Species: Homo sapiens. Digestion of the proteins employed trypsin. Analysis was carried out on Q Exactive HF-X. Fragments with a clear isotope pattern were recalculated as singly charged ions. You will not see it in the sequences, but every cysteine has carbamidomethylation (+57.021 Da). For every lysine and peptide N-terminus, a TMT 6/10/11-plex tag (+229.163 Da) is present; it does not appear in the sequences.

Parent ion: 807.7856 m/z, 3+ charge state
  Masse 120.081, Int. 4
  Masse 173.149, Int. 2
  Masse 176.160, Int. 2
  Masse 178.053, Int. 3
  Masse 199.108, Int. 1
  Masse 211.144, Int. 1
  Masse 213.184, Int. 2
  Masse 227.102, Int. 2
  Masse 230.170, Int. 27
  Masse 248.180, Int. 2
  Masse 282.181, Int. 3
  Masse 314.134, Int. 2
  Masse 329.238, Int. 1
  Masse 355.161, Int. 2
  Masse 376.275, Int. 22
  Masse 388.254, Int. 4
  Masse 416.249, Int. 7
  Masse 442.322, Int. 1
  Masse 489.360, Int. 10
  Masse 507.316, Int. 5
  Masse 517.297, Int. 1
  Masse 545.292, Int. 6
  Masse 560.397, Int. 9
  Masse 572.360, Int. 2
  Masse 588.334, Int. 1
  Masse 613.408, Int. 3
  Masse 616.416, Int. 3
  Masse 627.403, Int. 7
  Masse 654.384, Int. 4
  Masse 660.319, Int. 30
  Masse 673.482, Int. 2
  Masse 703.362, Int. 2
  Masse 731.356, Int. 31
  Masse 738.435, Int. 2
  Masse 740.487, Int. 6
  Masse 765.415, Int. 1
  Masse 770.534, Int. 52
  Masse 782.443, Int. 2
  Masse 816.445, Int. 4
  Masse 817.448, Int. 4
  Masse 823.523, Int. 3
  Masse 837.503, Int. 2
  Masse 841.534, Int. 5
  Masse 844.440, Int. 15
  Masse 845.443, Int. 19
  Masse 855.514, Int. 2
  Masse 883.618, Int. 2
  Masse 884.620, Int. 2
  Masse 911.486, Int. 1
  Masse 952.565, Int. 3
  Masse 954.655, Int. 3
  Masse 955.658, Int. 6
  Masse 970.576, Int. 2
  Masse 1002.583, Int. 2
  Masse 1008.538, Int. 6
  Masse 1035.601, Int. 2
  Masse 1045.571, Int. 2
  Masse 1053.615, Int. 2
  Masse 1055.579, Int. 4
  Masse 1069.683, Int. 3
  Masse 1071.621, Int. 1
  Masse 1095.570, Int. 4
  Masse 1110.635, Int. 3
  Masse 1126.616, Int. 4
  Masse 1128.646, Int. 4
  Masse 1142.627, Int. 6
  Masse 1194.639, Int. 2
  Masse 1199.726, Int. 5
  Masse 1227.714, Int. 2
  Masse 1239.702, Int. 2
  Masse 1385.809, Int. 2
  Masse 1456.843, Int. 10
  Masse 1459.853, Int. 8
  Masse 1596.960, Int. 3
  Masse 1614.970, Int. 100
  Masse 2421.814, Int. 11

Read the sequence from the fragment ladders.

Given a precursor m/z of 807.7856 and a charge of 3+, the neutral mass equals 2420.335 Da.

The y series goes from the C-terminus, and its starting value is water plus a proton (19.018):
y1 376.275: +357.257 = K(+229.16)
y2 507.316: +131.041 = M
y3 654.384: +147.068 = F
y4 782.443: +128.059 = Q
y5 911.486: +129.043 = E
y6 1008.538: +97.052 = P
y7 1095.570: +87.032 = S
y8 1194.639: +99.069 = V
From: last y ion; to: whole peptide (MH+); difference: 1226.70 = a stretch of undetermined residues

The b ladder begins at 1.007 (a proton) and is read from the N-terminus:
b1 329.238: +328.231 = V with the terminal +229.16
b2 442.322: +113.084 = L/I
b4 627.403: +185.081 = a mass that would fit A + N, or G + Q
b5 740.487: +113.084 = L/I
b6 841.534: +101.047 = T
b7 970.576: +129.042 = E
b8 1071.621: +101.045 = T
b9 1128.646: +57.025 = G
b10 1227.714: +99.068 = V

Partial sequence: VL[185.081 Da]LTETGVVSPEQFMK. L is written for L/I.

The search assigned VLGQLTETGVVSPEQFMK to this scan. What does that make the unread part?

Gap 185.081 -> GQ (185.080)
Total: 2420.339 Da calculated, 2420.335 Da from the precursor.

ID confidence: firm, 99%
Peak identities:
imm. F: 120.081
whole tag: 230.170
b1: 329.238
y1: 376.275
b2: 442.322
y2: 507.316
b4: 627.403
y3: 654.384
b5: 740.487
y4-NH3: 765.415
y4: 782.443
b6-H2O: 823.523
b6: 841.534
y5: 911.486
b7-H2O: 952.565
b7: 970.576
y6: 1008.538
b8-H2O: 1053.615
b8: 1071.621
y7: 1095.570
b9-H2O: 1110.635
b9: 1128.646
y8: 1194.639
a10: 1199.726
b10: 1227.714